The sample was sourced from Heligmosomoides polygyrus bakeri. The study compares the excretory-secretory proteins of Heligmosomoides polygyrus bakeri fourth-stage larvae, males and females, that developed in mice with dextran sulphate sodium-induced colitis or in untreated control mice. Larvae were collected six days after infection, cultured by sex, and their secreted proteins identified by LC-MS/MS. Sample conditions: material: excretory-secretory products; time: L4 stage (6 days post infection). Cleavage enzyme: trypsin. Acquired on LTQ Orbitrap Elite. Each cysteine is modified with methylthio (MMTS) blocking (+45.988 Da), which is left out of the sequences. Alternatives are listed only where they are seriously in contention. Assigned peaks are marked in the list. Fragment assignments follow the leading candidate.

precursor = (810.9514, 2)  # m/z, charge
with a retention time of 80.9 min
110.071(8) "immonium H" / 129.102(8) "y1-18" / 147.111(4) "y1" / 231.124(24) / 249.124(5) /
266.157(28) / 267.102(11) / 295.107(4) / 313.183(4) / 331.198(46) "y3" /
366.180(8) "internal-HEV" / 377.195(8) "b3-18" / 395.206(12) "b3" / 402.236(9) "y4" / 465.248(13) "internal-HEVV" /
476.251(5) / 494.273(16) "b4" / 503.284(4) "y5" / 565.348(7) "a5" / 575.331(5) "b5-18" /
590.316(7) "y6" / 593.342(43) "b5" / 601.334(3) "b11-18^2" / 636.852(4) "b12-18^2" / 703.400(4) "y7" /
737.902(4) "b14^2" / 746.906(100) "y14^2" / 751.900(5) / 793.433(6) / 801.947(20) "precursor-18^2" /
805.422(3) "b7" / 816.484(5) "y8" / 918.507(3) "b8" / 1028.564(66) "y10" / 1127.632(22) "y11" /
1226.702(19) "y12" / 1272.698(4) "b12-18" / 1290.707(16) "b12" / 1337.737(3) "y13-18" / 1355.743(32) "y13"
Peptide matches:
  KHEVVPDILSTAPSK	high, 99%
Mods: none | Molecular formula: C72H121N19O23 | Matched intensity: 85% | Bonds covered: 12 of 14 | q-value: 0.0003 | Stretches of unproven order: P6-D7, P13-S14